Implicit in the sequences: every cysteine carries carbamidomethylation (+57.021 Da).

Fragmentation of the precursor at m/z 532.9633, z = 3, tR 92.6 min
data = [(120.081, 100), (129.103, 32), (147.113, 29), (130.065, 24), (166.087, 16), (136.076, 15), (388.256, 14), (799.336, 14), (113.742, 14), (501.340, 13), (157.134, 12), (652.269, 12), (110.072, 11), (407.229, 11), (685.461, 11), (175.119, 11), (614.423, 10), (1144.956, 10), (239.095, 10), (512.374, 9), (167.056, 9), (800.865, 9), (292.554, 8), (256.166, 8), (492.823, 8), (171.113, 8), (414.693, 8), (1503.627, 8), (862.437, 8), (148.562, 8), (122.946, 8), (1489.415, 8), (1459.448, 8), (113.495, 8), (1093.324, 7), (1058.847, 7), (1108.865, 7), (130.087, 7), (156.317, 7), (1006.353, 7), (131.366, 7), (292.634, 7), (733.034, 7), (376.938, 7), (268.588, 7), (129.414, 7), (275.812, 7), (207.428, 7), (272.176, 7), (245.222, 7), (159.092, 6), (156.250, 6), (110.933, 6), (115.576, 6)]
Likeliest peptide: AGEHEGAFLAILAAVK
Estimated confidence: probable, 90%
Other candidates: -
PTMs: none | Theoretical neutral mass: 1595.8671 Da | Share of listed intensity explained: 42% | Neutral mass: 1595.868 Da | Residues the ladder does not order: A1-A7, A13-V15
Marked peaks:
110.07 → imm. H
120.08 → imm. F
129.10 → y1-H2O
130.09 → y1-NH3
147.11 → y1
256.17 → int(LAA)
388.26 → y4
501.34 → y5
614.42 → y6
652.27 → b7
685.46 → y7
799.34 → b8

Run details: The sample was digested using trypsin. The mass spectrometer was Q Exactive.